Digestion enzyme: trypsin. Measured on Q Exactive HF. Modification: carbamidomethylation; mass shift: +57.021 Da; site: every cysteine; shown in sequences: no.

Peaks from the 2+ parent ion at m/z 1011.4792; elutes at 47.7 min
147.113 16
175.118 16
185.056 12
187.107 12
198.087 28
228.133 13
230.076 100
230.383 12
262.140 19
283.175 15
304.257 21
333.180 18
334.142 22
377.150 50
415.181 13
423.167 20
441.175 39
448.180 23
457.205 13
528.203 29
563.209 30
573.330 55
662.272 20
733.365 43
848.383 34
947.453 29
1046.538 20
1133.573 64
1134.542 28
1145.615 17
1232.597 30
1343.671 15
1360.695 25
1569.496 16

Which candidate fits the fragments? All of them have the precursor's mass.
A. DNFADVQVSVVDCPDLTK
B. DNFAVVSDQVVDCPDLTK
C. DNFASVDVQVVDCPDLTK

Answer: A
Counting the matched b and y ions gives 14 for A, 9 for B and 9 for C.

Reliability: firm, 99%
Peak annotations: 147.113: y1, 187.107: internal-VS, 228.133: internal-VQ, 230.076: b2, 334.142: internal-FAD, 377.150: b3, 448.180: b4, 563.209: b5, 573.330: y5, 662.272: b6, 733.365: y6, 848.383: y7, 947.453: y8, 1046.538: y9, 1133.573: y10, 1232.597: y11, 1343.671: y12-NH3, 1360.695: y12